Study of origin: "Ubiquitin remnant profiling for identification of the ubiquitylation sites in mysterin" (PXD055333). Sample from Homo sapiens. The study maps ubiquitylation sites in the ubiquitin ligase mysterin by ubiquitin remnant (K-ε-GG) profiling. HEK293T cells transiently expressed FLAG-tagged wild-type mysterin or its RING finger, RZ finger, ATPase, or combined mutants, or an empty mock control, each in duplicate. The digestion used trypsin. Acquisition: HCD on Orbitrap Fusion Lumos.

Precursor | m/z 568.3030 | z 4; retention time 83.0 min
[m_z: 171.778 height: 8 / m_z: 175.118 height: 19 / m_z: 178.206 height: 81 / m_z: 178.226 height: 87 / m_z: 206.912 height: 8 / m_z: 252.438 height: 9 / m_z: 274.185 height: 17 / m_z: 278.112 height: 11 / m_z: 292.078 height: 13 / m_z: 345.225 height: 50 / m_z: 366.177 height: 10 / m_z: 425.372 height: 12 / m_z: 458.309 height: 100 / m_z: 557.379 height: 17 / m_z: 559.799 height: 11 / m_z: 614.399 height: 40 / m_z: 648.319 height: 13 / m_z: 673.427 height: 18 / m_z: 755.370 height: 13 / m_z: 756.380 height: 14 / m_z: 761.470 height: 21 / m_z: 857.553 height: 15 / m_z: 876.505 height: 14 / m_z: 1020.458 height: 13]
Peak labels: 175.118 y1, 274.185 y2, 345.225 y3, 458.309 y4, 557.379 y5, 614.399 y6, 761.470 y7, 876.505 y8, 292.078 b2, 648.319 b10++, 755.370 b12++
Suggested sequence: MC(cam)GNVK(gg)HLIQVDFGVLAVR - 99%
Modified residues: carbamidomethylation on C2 and a diglycine remnant of ubiquitin on K6 | Chemical formula: C99H164N30O27S2 | Precursor mass error: +0.2 ppm | Intensity explained: 52% | From protein: E3 ubiquitin-protein ligase RNF213 (RNF213, Q63HN8) | Location: 1163-1181 | Species: Homo sapiens | Measured neutral mass: 2269.183 Da